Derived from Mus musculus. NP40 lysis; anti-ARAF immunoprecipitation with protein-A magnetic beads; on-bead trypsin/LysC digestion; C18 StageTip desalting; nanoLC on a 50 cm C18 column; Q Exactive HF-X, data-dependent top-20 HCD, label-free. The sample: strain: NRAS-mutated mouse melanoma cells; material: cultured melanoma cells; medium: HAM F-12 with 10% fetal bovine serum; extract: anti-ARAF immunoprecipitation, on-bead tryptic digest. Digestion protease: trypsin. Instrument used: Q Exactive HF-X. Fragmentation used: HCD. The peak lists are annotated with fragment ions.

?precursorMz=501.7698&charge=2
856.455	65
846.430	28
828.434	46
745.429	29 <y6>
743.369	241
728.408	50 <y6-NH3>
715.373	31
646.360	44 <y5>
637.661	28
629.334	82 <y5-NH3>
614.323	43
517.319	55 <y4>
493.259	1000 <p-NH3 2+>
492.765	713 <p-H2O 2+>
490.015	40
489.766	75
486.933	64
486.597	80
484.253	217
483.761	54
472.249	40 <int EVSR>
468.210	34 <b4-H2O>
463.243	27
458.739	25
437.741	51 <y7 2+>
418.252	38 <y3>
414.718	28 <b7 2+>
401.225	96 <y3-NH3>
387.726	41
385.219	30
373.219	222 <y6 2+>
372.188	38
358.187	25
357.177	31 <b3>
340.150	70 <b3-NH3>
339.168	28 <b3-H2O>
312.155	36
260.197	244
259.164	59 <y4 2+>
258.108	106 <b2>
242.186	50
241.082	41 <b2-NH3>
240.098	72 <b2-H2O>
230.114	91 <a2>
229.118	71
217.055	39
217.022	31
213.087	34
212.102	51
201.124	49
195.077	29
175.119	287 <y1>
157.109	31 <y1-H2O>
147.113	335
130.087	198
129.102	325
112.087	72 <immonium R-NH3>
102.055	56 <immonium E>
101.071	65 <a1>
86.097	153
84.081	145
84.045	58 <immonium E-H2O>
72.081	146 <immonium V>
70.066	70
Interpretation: QEVEVSRR, high
PTMs: none; Chemical formula: C40H71N15O15; Calculated mass: 1001.5254 Da; Precursor error: -0.4 ppm; Bond coverage: 6 of 7; Order not shown by the fragments: S6-R7
Probably co-isolated: VERQTELK/2 at m/z 501.78, with 147.113 y1 | 229.118 b2 | 260.197 y2 | 385.219 b3 | 614.323 b5 | 743.369 b6 | 856.455 b7